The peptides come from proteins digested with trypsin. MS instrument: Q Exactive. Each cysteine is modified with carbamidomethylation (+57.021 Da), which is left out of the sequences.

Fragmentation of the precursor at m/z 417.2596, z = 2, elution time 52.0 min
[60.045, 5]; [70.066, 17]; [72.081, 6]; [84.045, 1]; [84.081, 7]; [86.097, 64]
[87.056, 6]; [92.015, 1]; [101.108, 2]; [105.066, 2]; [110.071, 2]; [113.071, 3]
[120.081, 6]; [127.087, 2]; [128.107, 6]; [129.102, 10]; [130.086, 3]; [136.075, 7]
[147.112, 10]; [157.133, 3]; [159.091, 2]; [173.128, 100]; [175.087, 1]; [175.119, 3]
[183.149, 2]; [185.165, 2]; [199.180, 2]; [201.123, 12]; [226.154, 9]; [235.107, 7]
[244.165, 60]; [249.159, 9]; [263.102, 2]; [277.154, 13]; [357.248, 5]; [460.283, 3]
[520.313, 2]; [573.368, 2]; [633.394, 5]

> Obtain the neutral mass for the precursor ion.
832.505 Da, where the mass equals 2 times (m/z − 1.00728).

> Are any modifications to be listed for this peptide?
No, none to report.

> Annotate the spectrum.
60.045  a1
70.066  immonium P
84.081  immonium K-NH3
86.097  immonium L/I
101.108  immonium K
129.102  y1-H2O
130.086  y1-NH3
136.075  immonium Y
147.112  y1
173.128  a2
201.123  b2
226.154  y2-H2O
244.165  y2
249.159  int. LY-CO
277.154  int. LY
357.248  y3
633.394  y5

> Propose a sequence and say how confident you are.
{"SLYLLPK": "good"}